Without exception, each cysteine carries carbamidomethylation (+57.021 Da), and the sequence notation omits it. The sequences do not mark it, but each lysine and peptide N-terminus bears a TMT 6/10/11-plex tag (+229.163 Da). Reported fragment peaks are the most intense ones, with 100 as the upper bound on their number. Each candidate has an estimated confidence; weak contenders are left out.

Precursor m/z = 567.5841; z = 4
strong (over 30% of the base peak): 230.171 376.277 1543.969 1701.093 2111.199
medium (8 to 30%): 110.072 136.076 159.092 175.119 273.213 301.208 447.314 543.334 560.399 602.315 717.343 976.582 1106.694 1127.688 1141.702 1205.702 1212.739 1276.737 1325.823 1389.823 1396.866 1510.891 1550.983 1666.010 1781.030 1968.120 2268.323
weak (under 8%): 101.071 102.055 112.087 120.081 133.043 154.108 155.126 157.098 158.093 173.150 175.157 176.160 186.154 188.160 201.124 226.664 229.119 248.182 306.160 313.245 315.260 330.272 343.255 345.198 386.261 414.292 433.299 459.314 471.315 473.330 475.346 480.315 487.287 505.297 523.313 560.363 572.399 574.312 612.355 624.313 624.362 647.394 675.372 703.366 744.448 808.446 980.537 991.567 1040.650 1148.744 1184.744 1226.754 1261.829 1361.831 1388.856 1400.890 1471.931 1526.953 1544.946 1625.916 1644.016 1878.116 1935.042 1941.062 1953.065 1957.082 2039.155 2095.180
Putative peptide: AWN(+0.98)DIKKVYASQR, 99%
PTMs: deamidation on N3
Chemical formula: C95[13C]12H170N23[15N]3O27
Calculated mass: 2266.3042 Da
Precursor mass error: +1.3 ppm
Matched intensity: 27%
Bond coverage: 8 of 12
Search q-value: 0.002
Source protein: Large ribosomal subunit protein uL4 (RPL4, P36578)
Location: 176-188
Marked peaks: immonium Q 101.07, immonium R-NH3 112.09, immonium Y 136.08, y1-NH3+ 158.09, immonium W 159.09, y1+ 175.12, cleaved tag 230.17, a1+ 273.21, b1+ 301.21, b2+ 487.29, b3+ 602.32, y5+ 624.31, b4+ 717.34, b7+ 1544.95, y9+ 1550.98, b8+ 1644.02, y10+ 1666.01, y11+ 1781.03, b10+ 1878.12

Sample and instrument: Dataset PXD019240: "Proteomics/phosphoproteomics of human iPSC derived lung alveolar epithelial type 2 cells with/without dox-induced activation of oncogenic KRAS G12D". The sample originates from Homo sapiens. Experimental condition: strain: iPSC line with NKX2-1 GFP and SFTPC tdTomato reporters; material: iPSC-derived alveolar epithelial type 2 cells; genotype: doxycycline-inducible KRAS G12D in AAVS1; extract: whole proteome; tmt mix: doxycycline vs vehicle. Protein digestion was performed with trypsin. Instrument of acquisition: Q Exactive HF-X. Note that fragments of known charge are reported as if singly charged.